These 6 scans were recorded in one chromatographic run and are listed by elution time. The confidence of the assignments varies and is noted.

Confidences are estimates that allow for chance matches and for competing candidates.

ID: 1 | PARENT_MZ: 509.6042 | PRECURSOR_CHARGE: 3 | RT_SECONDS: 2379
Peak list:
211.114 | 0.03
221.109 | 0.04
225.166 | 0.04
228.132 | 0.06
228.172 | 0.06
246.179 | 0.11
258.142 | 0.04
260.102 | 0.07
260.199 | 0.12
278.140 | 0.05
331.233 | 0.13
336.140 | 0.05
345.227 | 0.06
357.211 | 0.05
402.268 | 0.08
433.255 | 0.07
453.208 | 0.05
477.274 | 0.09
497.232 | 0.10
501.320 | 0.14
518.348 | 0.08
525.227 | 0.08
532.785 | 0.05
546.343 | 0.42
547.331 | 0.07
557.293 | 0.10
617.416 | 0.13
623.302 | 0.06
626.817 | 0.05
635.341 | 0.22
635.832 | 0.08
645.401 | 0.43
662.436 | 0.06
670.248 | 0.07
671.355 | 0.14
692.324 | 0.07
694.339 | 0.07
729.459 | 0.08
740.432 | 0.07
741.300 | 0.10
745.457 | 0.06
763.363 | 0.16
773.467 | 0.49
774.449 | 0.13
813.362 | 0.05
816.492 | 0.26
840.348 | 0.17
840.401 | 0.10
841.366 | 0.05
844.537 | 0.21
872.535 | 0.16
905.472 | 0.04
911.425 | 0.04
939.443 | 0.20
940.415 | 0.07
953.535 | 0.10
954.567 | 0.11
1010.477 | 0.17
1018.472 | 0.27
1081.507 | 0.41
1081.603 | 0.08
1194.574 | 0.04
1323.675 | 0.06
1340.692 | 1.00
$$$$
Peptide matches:
1) SVAGMQHSEVVAAIK, 0.99
Chemical formula: C65H111N19O21S
Intensity explained: 30%
Peak labels: 260.199 is y2, 331.233 is y3, 402.268 is y4, 729.459 is y7, 816.492 is y8, 953.535 is y9, 477.274 is y9^2, 1081.603 is y10, 635.341 is y12^2, 1340.692 is y13, 258.142 is b3, 532.785 is y10-17^2, 626.817 is y12-17^2, 1323.675 is y13-17, 228.132 is int VAG, 453.208 is int HSEV

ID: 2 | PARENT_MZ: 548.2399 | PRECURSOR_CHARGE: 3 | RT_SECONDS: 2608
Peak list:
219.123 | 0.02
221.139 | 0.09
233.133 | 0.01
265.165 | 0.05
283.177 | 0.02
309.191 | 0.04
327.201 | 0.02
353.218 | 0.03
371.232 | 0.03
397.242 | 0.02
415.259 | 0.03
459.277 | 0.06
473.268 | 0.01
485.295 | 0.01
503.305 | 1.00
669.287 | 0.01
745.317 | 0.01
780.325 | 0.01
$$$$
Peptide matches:
1) TDHEYVTQEDFMK, 0.60
Peak labels: 669.287 is y5, 745.317 is b6, 780.325 is y6-17

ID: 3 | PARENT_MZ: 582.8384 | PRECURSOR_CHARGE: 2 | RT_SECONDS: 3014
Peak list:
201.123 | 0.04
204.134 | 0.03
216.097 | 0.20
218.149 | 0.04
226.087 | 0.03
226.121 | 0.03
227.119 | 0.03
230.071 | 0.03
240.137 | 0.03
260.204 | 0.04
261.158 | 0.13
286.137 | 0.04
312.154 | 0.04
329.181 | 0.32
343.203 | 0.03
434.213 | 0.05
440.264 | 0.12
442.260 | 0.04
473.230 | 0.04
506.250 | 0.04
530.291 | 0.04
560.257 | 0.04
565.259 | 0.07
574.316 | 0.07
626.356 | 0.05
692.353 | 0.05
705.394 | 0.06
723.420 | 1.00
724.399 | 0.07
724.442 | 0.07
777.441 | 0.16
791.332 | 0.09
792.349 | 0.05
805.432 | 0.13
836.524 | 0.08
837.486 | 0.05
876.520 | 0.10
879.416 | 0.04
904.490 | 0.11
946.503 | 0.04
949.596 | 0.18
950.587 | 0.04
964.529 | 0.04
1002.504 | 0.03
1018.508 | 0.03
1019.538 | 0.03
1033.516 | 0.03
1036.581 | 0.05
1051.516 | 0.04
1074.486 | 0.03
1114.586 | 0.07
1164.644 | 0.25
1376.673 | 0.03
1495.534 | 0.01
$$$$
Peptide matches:
1) SQLLPSVPAPR, 0.99
Chemical formula: C52H89N15O15
Intensity explained: 48%
Peak labels: 343.203 is y3, 440.264 is y4, 723.420 is y7, 949.596 is y9, 216.097 is b2, 329.181 is b3, 442.260 is b4, 626.356 is b6, 705.394 is y7-18, 312.154 is b3-17, 805.432 is b8-17

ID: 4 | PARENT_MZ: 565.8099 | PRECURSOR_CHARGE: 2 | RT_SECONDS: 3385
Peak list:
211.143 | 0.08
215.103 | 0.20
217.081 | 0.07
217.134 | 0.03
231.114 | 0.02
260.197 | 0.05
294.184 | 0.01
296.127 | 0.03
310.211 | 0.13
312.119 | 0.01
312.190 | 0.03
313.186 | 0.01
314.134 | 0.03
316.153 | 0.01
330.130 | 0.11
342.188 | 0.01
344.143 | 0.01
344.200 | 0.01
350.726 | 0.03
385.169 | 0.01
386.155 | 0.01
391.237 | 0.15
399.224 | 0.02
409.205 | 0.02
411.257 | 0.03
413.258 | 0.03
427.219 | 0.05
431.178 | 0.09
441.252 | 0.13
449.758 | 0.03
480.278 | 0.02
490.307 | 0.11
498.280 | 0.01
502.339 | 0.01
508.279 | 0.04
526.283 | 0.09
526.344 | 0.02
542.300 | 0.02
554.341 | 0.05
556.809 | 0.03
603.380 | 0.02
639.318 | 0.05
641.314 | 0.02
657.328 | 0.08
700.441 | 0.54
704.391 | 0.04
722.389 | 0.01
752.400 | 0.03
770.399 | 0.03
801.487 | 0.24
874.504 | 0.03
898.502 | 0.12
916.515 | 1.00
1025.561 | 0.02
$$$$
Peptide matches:
1) DVDTPIVMIK, 0.99
Chemical formula: C50H87N11O16S
Intensity explained: 83%
Peak labels: 260.197 is y2, 391.237 is y3, 490.307 is y4, 700.441 is y6, 350.726 is y6^2, 801.487 is y7, 916.515 is y8, 215.103 is b2, 330.130 is b3, 431.178 is b4, 641.314 is b6, 898.502 is y8-18, 449.758 is y8-18^2, 312.119 is b3-18, 556.809 is precursor-18^2, 211.143 is int PI, 217.081 is int DT, 231.114 is int VM, 296.127 is int DTP-18, 310.211 is int PIV, 312.190 is int TPI, 314.134 is int DTP, 316.153 is int VDT, 344.200 is int IVM, 411.257 is int TPIV, 427.219 is int DTPI, 441.252 is int PIVM, 554.341 is int PIVMI

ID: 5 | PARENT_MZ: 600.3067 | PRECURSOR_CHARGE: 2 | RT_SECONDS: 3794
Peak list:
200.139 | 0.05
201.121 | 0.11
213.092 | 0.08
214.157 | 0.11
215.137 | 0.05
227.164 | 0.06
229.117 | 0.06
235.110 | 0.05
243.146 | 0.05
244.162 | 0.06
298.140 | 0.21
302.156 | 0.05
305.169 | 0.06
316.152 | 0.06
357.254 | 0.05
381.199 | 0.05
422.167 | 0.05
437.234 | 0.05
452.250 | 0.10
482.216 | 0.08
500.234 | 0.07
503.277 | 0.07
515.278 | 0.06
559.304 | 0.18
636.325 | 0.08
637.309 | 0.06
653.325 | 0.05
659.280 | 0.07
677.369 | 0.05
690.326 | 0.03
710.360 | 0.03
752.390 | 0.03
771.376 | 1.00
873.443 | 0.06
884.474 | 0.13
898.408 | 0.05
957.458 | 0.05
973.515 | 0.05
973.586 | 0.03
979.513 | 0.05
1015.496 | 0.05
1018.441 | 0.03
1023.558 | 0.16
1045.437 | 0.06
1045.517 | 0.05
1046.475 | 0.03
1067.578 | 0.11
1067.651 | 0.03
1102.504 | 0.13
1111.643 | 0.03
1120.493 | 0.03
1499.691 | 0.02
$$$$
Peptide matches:
1) DSLIPDWTPR, 0.90
Chemical formula: C54H82N14O17
Intensity explained: 36%
Organism: Oncorhynchus mykiss
Peak labels: 559.304 is y4, 771.376 is y6, 884.474 is y7, 316.152 is b3, 298.140 is b3-18

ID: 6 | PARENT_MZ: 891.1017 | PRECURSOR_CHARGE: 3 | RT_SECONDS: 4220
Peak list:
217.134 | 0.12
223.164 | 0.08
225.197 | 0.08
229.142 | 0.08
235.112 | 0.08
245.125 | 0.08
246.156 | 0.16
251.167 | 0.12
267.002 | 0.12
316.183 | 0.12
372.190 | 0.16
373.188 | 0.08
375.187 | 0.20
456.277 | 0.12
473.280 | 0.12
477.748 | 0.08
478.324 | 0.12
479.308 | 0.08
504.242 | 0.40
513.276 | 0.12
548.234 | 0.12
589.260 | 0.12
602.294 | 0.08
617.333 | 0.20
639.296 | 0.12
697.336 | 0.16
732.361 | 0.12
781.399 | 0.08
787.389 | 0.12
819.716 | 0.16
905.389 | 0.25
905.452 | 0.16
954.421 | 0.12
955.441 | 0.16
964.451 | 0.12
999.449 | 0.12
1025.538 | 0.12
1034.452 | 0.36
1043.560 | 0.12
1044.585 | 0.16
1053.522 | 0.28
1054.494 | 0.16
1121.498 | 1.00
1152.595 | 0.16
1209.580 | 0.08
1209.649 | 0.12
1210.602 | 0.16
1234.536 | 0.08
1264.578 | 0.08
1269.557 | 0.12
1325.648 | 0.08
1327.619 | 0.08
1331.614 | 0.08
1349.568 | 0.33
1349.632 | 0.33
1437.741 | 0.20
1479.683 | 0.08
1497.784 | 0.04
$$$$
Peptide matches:
1) LMAPHFQEVVGIDISEC[+57.0215]QLEEAR, 0.90
Chemical formula: C115H183N31O38S2
Intensity explained: 37%
Peak labels: 246.156 is y2, 504.242 is y4, 617.333 is y5, 1034.452 is y8, 1121.498 is y9, 697.336 is b6, 1053.522 is b9, 1152.595 is b10, 1437.741 is b13, 1331.614 is y11-18, 955.441 is b17-17^2, 217.134 is a2

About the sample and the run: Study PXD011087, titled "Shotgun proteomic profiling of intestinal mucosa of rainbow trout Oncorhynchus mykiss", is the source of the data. Sample species: Oncorhynchus mykiss. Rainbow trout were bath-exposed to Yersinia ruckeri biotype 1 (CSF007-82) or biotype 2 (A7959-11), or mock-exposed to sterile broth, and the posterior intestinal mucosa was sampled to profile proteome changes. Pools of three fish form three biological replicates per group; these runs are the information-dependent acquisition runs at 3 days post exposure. Proteolytic enzyme: trypsin. Tandem mass spectra were obtained on TripleTOF 5600.